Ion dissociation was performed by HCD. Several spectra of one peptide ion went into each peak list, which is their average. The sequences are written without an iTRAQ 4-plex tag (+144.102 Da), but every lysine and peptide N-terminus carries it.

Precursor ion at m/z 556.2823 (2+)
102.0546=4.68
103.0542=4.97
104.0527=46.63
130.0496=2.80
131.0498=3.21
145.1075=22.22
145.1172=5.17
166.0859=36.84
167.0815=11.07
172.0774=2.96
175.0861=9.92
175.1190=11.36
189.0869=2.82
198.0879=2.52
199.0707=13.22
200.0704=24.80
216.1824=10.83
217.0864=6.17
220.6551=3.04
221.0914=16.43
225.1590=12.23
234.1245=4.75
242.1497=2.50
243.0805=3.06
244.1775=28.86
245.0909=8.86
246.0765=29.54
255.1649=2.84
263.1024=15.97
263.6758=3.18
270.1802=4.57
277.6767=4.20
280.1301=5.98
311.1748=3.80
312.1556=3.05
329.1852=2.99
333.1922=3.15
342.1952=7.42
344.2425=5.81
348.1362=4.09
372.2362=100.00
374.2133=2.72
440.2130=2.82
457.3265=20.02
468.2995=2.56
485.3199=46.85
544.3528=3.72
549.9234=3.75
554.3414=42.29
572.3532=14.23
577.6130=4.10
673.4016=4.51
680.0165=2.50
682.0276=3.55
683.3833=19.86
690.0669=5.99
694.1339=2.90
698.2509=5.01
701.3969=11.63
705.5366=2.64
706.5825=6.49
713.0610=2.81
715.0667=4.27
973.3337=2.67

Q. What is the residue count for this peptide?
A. 8 residues long.

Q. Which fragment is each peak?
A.
166.0859  y1 +F
280.1301  y2 +N
244.1775  b1 +V
372.2362  b2 +Q
485.3199  b3 +L
572.3532  b4 +S
701.3969  b5 +E
263.1024  y2-NH3
468.2995  b3-NH3
554.3414  b4-H2O
683.3833  b5-H2O
216.1824  a1
344.2425  a2
457.3265  a3
544.3528  a4
673.4016  a5
189.0869  int. SE-CO
199.0707  int. SE-H2O
217.0864  int. SE
242.1497  int. QL
311.1748  int. QLS-H2O
329.1852  int. QLS
102.0546  imm. E
104.0527  imm. M
145.1075  intact tag

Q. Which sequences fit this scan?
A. VQLSEMNF
Conf.: very high, 99%